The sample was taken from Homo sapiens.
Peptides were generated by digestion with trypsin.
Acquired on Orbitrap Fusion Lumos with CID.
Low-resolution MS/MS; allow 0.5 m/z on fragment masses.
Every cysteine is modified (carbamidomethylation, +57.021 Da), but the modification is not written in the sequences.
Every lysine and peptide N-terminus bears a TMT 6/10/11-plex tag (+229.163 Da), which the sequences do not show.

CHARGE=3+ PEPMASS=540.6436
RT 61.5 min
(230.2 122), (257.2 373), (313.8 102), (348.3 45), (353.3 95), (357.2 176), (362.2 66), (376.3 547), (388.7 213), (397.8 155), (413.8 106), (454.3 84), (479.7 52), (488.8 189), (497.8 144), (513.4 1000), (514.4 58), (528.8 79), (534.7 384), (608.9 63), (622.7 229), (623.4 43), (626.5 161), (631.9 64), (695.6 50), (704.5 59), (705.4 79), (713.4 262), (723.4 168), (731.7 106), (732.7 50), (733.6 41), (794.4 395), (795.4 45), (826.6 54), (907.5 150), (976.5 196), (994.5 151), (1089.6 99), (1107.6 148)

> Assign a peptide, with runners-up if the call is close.
DYNTALSLHK
Est. probability: 99%

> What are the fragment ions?
376.3 is y1 | 513.4 is y2 | 257.2 is y2^2+ | 626.5 is y3 | 313.8 is y3^2+ | 713.4 is y4 | 357.2 is y4^2+ | 826.6 is y5 | 413.8 is y5^2+ | 723.4 is b4 | 362.2 is b4^2+ | 794.4 is b5 | 397.8 is b5^2+ | 907.5 is b6 | 454.3 is b6^2+ | 994.5 is b7 | 497.8 is b7^2+ | 1107.6 is b8 | 622.7 is b9^2+ | 695.6 is y4-18 | 705.4 is b4-18 | 388.7 is b5-18^2+ | 976.5 is b7-18 | 488.8 is b7-18^2+ | 1089.6 is b8-18 | 534.7 is p-18^3+ | 514.4 is y2 iso1 | 795.4 is b5 iso1

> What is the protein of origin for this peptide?
RNA-binding protein 12B (RBM12B, Q8IXT5), residues 336 to 345.

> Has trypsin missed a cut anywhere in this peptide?
No missed cleavages.

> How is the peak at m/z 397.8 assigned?
That's b5^2+ at m/z 397.8, in other words the first 5 residues (DYNTA), charge 2+.

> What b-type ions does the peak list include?
b4, b5, b6, b7, b8 and b9.